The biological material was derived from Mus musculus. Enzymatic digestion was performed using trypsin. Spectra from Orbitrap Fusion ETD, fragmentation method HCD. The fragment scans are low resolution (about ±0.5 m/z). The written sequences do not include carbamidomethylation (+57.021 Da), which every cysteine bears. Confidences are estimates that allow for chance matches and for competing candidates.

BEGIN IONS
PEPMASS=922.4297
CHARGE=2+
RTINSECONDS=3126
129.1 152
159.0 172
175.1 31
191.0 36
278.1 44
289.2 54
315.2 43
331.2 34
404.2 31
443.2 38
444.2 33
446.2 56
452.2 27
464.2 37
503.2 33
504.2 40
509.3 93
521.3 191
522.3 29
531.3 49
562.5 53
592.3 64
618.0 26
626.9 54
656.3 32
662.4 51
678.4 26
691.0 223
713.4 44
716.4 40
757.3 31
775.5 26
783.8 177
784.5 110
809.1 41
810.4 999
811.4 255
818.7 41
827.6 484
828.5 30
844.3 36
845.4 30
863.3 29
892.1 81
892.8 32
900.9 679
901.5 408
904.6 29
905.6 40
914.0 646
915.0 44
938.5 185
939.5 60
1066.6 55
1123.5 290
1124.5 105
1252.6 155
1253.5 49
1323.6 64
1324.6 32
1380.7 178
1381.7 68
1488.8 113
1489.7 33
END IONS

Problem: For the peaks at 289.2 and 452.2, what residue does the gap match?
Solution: The residue mass of tyrosine (Y) is 163.1, which matches the gap of 163.0.

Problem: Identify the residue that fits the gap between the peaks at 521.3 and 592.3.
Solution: Observed 71.0, residue mass 71.0, matched to alanine (A).

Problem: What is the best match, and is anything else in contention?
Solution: [Carbamyl]-FSWGAEGQKPGFGYGGR
Reliability: fairly high
Alternatives: none

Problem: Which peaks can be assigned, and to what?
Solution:
y1	175.1
y3	289.2
y4	452.2
y5	509.3
y6	656.3
y7	713.4
y8	810.4
y9	938.5
y10	1066.6
y11	1123.5
y11^2+	562.5
y12	1252.6
y12^2+	626.9
y13	1323.6
y13^2+	662.4
y14	1380.7
y14^2+	691.0
y15^2+	783.8
y16^2+	827.6
b1	191.0
b2	278.1
b3	464.2
b4	521.3
b5	592.3
b3-H2O	446.2
b4-H2O	503.2
b4-NH3	504.2
immonium W	159.0
b4 isotope	522.3
y8 isotope	811.4
y9 isotope	939.5
y11 isotope	1124.5
y12 isotope	1253.5
y13 isotope	1324.6
y14 isotope	1381.7

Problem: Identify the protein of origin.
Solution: Isoform 4 of Myelin basic protein (Mbp, P04370-4), residues 138 to 154 (shared; other genes: 1).

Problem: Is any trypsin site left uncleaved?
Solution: None present.